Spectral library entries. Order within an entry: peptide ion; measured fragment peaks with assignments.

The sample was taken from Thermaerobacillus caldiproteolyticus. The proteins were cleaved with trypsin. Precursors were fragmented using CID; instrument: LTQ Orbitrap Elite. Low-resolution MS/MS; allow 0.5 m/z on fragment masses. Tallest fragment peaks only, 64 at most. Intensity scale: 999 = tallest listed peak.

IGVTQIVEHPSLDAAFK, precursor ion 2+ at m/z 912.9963
m=436.2 i=209 (y4);
m=482.3 i=104 (b5-NH3);
m=499.4 i=87 (b5);
m=550.3 i=94;
m=551.4 i=181 (y5);
m=582.4 i=89;
m=595.5 i=90 (b6-NH3);
m=596.5 i=83;
m=664.2 i=73;
m=689.2 i=80;
m=711.4 i=63 (b7);
m=719.4 i=98;
m=727.5 i=56;
m=731.1 i=58 (b14(2+));
m=757.4 i=66;
m=766.6 i=78 (b15(2+));
m=769.5 i=101 (y14-H2O(2+));
m=778.5 i=267 (y14(2+));
m=779.5 i=60;
m=803.5 i=83;
m=810.7 i=57;
m=811.4 i=317;
m=812.4 i=153;
m=822.6 i=74 (b8-H2O);
m=840.7 i=146 (b8);
m=848.4 i=999 (y8);
m=849.4 i=341 (y8 M+1);
m=856.4 i=96 (y16(2+));
m=860.1 i=668;
m=869.7 i=61;
m=877.3 i=69;
m=878.0 i=150;
m=895.4 i=59;
m=896.4 i=63;
m=904.2 i=76 (parent-H2O(2+));
m=949.6 i=77 (a9);
m=967.7 i=134;
m=968.7 i=77;
m=977.5 i=539 (b9);
m=978.5 i=234 (b9 M+1);
m=985.5 i=514 (y9);
m=986.7 i=232 (y9 M+1);
m=1009.6 i=57;
m=1017.9 i=104;
m=1018.6 i=139;
m=1075.7 i=86;
m=1096.7 i=139 (y10-H2O);
m=1097.6 i=68;
m=1103.9 i=234;
m=1114.5 i=543 (y10);
m=1115.4 i=248 (y10 M+1);
m=1181.5 i=58;
m=1213.6 i=749 (y11);
m=1214.6 i=425 (y11 M+1);
m=1274.8 i=77 (b12);
m=1326.7 i=264 (y12);
m=1327.9 i=160 (y12 M+1);
m=1377.8 i=66;
m=1389.9 i=273 (b13);
m=1390.9 i=216 (b13 M+1);
m=1531.9 i=148 (b15);
m=1533.0 i=127 (b15 M+1);
m=1679.0 i=59 (b16);
m=1679.9 i=81
Probability: 99%

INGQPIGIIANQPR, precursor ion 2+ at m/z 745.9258
m=272.1 i=47 (y2);
m=322.1 i=238;
m=323.1 i=53;
m=395.1 i=107 (b4-H2O);
m=396.1 i=78;
m=400.1 i=62 (y3);
m=413.1 i=83 (b4);
m=514.2 i=98 (y4);
m=524.2 i=67;
m=539.7 i=117 (y10(2+));
m=580.5 i=107;
m=581.8 i=50;
m=585.3 i=200 (y5);
m=595.6 i=68;
m=596.3 i=79;
m=623.5 i=74 (b6);
m=628.3 i=54;
m=637.4 i=150;
m=638.4 i=145;
m=645.2 i=224;
m=663.3 i=66 (b7-NH3);
m=674.5 i=49;
m=680.4 i=51;
m=682.4 i=64;
m=687.2 i=151;
m=694.6 i=57;
m=695.4 i=134;
m=696.3 i=999;
m=698.6 i=587 (y6);
m=702.4 i=119;
m=703.5 i=48;
m=708.3 i=50;
m=712.5 i=58;
m=713.6 i=497;
m=715.4 i=52;
m=723.7 i=263;
m=724.5 i=62;
m=727.4 i=165;
m=728.6 i=280;
m=735.7 i=98;
m=736.3 i=292;
m=737.1 i=204;
m=774.4 i=127;
m=775.4 i=92;
m=776.4 i=111 (b8-NH3);
m=792.1 i=58;
m=793.4 i=85 (b8);
m=811.4 i=53 (y7);
m=861.4 i=46;
m=868.5 i=333 (y8);
m=869.5 i=70 (y8 M+1);
m=886.4 i=54;
m=887.4 i=61;
m=888.5 i=46;
m=889.6 i=59 (b9-NH3);
m=906.5 i=47 (b9);
m=965.6 i=56;
m=974.5 i=84;
m=981.5 i=67 (y9);
m=1078.6 i=979 (y10);
m=1079.6 i=303 (y10 M+1);
m=1099.5 i=52;
m=1167.5 i=249;
m=1168.5 i=168
Probability: 99%

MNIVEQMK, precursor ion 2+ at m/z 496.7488
m=201.1 i=58;
m=215.1 i=41;
m=228.1 i=48 (b2-H2O);
m=229.2 i=58 (b2-NH3);
m=232.1 i=108;
m=246.1 i=382 (b2);
m=247.0 i=66;
m=260.1 i=217 (y2-H2O);
m=269.1 i=95;
m=270.0 i=66;
m=314.1 i=66;
m=315.1 i=72;
m=331.2 i=306 (a3);
m=332.2 i=45;
m=359.1 i=351 (b3);
m=360.2 i=38 (b3 M+1);
m=374.2 i=35 (y6(2+));
m=383.2 i=41;
m=389.2 i=57 (y3-NH3);
m=398.3 i=37;
m=406.2 i=77 (y3);
m=411.1 i=40;
m=413.2 i=87;
m=418.4 i=125;
m=427.5 i=55;
m=430.3 i=51;
m=431.3 i=42;
m=441.3 i=43 (b4-NH3);
m=446.4 i=33;
m=452.3 i=45;
m=458.2 i=88 (b4);
m=464.4 i=37;
m=472.6 i=41;
m=473.3 i=143;
m=474.1 i=81;
m=478.2 i=299;
m=479.5 i=292;
m=486.8 i=113;
m=487.5 i=323 (parent-H2O(2+));
m=488.3 i=482;
m=489.2 i=42;
m=535.3 i=450 (y4);
m=536.2 i=103 (y4 M+1);
m=587.3 i=33 (b5);
m=592.4 i=50;
m=593.4 i=51;
m=634.4 i=999 (y5);
m=635.4 i=298 (y5 M+1);
m=643.4 i=61;
m=644.2 i=74;
m=663.5 i=33;
m=716.4 i=41;
m=747.4 i=676 (y6);
m=748.4 i=230 (y6 M+1);
m=777.6 i=51;
m=820.5 i=47;
m=841.4 i=36;
m=844.5 i=46 (y7-NH3);
m=845.5 i=44;
m=846.5 i=51 (b7);
m=861.5 i=215 (y7);
m=862.5 i=108 (y7 M+1);
m=863.5 i=59;
m=879.5 i=40
Probability: 99%

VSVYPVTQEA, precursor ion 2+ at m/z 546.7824
m=263.1 i=510;
m=264.1 i=600;
m=265.0 i=34;
m=268.1 i=70 (b3-H2O);
m=286.1 i=43 (b3);
m=300.1 i=45;
m=329.2 i=52;
m=347.2 i=77 (y3);
m=397.4 i=68;
m=404.2 i=48;
m=421.2 i=177 (a4);
m=429.2 i=61;
m=431.3 i=61;
m=432.3 i=52;
m=446.4 i=68;
m=447.3 i=56;
m=448.2 i=160 (y4);
m=449.3 i=459 (b4);
m=454.0 i=35;
m=455.5 i=43;
m=468.3 i=39;
m=489.8 i=51;
m=496.5 i=46;
m=497.3 i=37;
m=502.3 i=77;
m=503.3 i=39;
m=514.4 i=57;
m=515.8 i=34;
m=518.4 i=60;
m=519.8 i=60;
m=524.8 i=39;
m=527.5 i=32;
m=528.3 i=188 (b5-H2O);
m=529.3 i=162;
m=530.3 i=49;
m=534.7 i=45;
m=537.5 i=351 (parent-H2O(2+));
m=555.6 i=108;
m=591.3 i=33;
m=599.3 i=41;
m=605.2 i=115;
m=632.4 i=39;
m=633.3 i=36;
m=644.4 i=999 (y6);
m=645.4 i=249 (b6);
m=647.7 i=48;
m=669.7 i=109;
m=706.4 i=33;
m=711.4 i=71;
m=716.5 i=36;
m=728.4 i=46 (b7-H2O);
m=746.5 i=290 (b7);
m=747.5 i=54 (b7 M+1);
m=761.9 i=36;
m=773.4 i=60;
m=774.4 i=45;
m=792.6 i=55;
m=793.6 i=86;
m=807.4 i=45 (y7);
m=819.5 i=45;
m=820.5 i=35;
m=833.4 i=60;
m=874.6 i=54 (b8);
m=886.6 i=43
Probability: 99%

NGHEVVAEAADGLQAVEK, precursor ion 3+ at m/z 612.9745
m=221.1 i=70;
m=258.3 i=107;
m=267.1 i=117;
m=267.9 i=110;
m=268.9 i=143;
m=276.2 i=95 (y2);
m=281.0 i=100;
m=283.1 i=73;
m=355.1 i=572;
m=356.0 i=567;
m=357.0 i=999;
m=358.0 i=279;
m=375.2 i=150 (y3);
m=418.8 i=105 (b8(2+));
m=440.1 i=89;
m=445.7 i=200;
m=446.4 i=365 (y4);
m=447.2 i=62 (y4 M+1);
m=454.2 i=324 (b9(2+));
m=454.8 i=71;
m=465.3 i=92;
m=466.4 i=98;
m=489.9 i=269 (b10(2+));
m=492.0 i=240;
m=537.3 i=94 (b5);
m=538.4 i=62;
m=547.4 i=322 (b11(2+));
m=555.0 i=284;
m=556.3 i=86 (y16(3+) or y5-H2O);
m=565.3 i=62;
m=566.6 i=99;
m=568.3 i=81;
m=574.4 i=301 (y5);
m=575.8 i=305 (b12(2+));
m=579.2 i=105;
m=580.1 i=79;
m=583.3 i=59;
m=590.7 i=74;
m=594.2 i=90;
m=595.2 i=312;
m=603.3 i=238;
m=604.0 i=92;
m=632.4 i=157 (b13(2+));
m=636.3 i=109 (b6);
m=687.4 i=157 (y6);
m=688.3 i=106;
m=696.3 i=239 (b14(2+));
m=696.9 i=77;
m=731.3 i=69;
m=731.9 i=265 (b15(2+));
m=732.6 i=66;
m=744.4 i=342 (y7);
m=745.5 i=109 (y7 M+1);
m=773.0 i=60;
m=781.5 i=428 (b16(2+));
m=813.7 i=90;
m=836.4 i=239 (b8);
m=837.5 i=65 (b8 M+1);
m=846.2 i=410 (b17(2+));
m=859.5 i=374 (y8);
m=860.4 i=124 (y8 M+1);
m=907.4 i=94 (b9);
m=930.5 i=120 (y9);
m=982.6 i=68
Probability: 99%

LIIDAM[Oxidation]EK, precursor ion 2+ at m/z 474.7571
m=175.2 i=52;
m=185.2 i=26;
m=199.1 i=337 (a2);
m=200.0 i=43;
m=203.2 i=58;
m=227.1 i=344 (b2);
m=228.0 i=49;
m=249.2 i=19;
m=326.4 i=26;
m=340.4 i=50 (b3);
m=356.1 i=34;
m=361.8 i=107 (y6(2+));
m=369.5 i=28;
m=374.1 i=40;
m=375.1 i=19;
m=389.9 i=24;
m=418.1 i=34;
m=430.1 i=21;
m=431.0 i=38;
m=432.1 i=20;
m=439.3 i=25;
m=444.2 i=76;
m=445.1 i=24;
m=446.1 i=30;
m=447.2 i=76;
m=453.0 i=29;
m=454.7 i=426;
m=456.3 i=57;
m=457.2 i=213;
m=458.1 i=74;
m=459.3 i=35;
m=463.4 i=26;
m=465.6 i=197 (parent-H2O(2+));
m=466.5 i=191;
m=490.9 i=27;
m=494.2 i=35 (y4);
m=497.2 i=42;
m=512.2 i=41;
m=514.3 i=19;
m=553.8 i=30;
m=573.3 i=28;
m=604.7 i=28;
m=605.4 i=29;
m=609.4 i=183 (y5);
m=610.4 i=45 (y5 M+1);
m=611.5 i=477;
m=625.4 i=32;
m=644.3 i=42;
m=645.4 i=32;
m=661.9 i=27;
m=667.0 i=46;
m=673.5 i=31 (b6);
m=677.5 i=22;
m=680.2 i=27;
m=721.6 i=31;
m=722.3 i=999 (y6);
m=723.3 i=373 (y6 M+1);
m=724.3 i=61;
m=747.5 i=38;
m=757.4 i=19;
m=774.4 i=25;
m=802.4 i=24 (b7);
m=811.4 i=19;
m=835.6 i=22 (y7)
Probability: 99%